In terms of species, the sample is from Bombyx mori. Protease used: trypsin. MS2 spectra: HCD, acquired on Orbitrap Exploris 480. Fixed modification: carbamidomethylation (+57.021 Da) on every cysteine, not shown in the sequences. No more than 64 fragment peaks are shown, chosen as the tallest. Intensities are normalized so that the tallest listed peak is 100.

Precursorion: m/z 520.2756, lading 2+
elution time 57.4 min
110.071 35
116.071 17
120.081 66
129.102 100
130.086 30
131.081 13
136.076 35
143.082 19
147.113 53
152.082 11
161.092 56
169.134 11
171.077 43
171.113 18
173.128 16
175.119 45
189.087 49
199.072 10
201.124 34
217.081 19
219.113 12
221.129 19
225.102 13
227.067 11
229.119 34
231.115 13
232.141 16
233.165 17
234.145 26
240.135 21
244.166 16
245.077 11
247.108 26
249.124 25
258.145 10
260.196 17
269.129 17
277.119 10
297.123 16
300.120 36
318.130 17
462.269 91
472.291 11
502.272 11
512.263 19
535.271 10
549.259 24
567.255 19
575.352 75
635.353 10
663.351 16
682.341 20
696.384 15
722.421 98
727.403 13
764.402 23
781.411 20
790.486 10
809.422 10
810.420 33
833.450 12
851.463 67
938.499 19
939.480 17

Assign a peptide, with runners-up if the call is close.
- TSEFISTVR, 0.99

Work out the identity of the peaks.
ion	m/z
imm F	120.081
a2	161.092
b2-H2O	171.077
y1	175.119
b2	189.087
b3-H2O	300.120
b3	318.130
y4	462.269
y5	575.352
y6	722.421
y7-H2O	833.450
y7	851.463
y8	938.499

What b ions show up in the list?
b2 and b3.

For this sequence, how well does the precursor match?
m/z (calc) = 520.2746; error = +2.0 ppm.

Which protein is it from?
t-SNARE coiled-coil homology domain-containing protein (732925, A0A8R2DJZ1), residues 86 to 94.

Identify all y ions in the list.
y1, y4, y5, y6, y7 and y8.